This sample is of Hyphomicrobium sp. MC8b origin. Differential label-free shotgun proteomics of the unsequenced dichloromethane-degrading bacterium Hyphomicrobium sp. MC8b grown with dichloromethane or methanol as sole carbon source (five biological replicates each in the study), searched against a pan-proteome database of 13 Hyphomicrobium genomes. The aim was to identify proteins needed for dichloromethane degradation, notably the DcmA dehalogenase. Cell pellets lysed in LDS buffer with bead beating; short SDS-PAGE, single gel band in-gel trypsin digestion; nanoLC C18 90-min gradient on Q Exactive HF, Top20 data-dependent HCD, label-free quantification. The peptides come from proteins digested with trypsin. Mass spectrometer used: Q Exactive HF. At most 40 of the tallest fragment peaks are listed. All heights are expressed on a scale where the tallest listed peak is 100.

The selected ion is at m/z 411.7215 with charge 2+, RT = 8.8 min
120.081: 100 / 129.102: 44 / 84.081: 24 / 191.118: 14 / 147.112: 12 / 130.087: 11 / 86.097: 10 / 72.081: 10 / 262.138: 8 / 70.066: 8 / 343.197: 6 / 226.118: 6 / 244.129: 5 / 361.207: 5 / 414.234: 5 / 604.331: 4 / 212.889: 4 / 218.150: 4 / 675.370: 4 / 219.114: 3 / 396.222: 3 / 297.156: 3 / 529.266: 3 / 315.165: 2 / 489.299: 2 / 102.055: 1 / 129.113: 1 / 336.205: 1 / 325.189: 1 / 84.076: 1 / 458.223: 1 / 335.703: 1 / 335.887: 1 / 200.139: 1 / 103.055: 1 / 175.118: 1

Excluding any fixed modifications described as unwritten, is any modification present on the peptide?
No reportable modification.

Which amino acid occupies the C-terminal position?
K, lysine.

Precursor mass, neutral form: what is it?
From (m/z − 1.00728) × 2 we get 821.428 Da.

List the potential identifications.
  FADKVDK, 0.99

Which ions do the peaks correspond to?
147.112 y1 | 262.138 y2 | 361.207 y3 | 489.299 y4 | 604.331 y5 | 675.370 y6 | 219.114 b2 | 129.102 y1-H2O | 130.087 y1-NH3 | 244.129 y2-H2O | 343.197 y3-H2O | 191.118 a2 | 315.165 int ADK | 414.234 int ADKV | 458.223 int DKVD | 72.081 V immonium | 84.081 K-NH3 immonium | 120.081 F immonium

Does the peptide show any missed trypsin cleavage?
1, C-terminal to K4.

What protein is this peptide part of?
DNA-directed RNA polymerase subunit beta (rpoB, A0A1I7NCW8, Hyphomicrobium facile), residues 1050 to 1056 (other genes whose proteins hold it: 1).

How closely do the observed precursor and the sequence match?
We calculate m/z 411.7214, so the error is +0.2 ppm.

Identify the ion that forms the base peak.
m/z: 120.081 | Ion: F immonium | Description: the immonium ion of phenylalanine